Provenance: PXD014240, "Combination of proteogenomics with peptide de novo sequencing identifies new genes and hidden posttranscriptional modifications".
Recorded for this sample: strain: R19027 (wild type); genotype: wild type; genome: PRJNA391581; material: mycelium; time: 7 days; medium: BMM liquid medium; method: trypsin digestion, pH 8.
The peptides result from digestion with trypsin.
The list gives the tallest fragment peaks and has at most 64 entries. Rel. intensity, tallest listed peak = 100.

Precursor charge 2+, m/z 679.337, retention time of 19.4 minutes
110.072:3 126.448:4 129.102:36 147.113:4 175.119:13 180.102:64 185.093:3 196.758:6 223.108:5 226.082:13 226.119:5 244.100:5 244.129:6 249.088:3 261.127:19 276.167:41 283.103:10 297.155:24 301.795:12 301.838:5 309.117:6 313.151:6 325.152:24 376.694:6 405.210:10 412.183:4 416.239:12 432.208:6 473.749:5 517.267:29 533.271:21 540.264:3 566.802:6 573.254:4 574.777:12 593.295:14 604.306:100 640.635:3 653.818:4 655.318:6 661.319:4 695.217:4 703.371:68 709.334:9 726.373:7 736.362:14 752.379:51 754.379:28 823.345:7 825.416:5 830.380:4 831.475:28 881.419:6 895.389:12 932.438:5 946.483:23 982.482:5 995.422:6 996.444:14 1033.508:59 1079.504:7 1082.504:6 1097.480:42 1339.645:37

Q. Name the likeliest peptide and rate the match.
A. [-17.0265]-QNVSDKVAQETR (secure, 99%)

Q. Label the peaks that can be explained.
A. {"y1": 175.12, "b2": 226.08, "int DK": 244.13, "y2": 276.17, "a3": 297.16, "b3": 325.15, "y3": 405.21, "b4": 412.18, "y7^2": 416.24, "y8^2": 473.75, "y9^2": 517.27, "y4": 533.27, "y10^2": 566.80, "y5": 604.31, "y6": 703.37, "b7-H2O": 736.36, "b7": 754.38, "b8": 825.42, "y7": 831.48, "b10": 1082.50}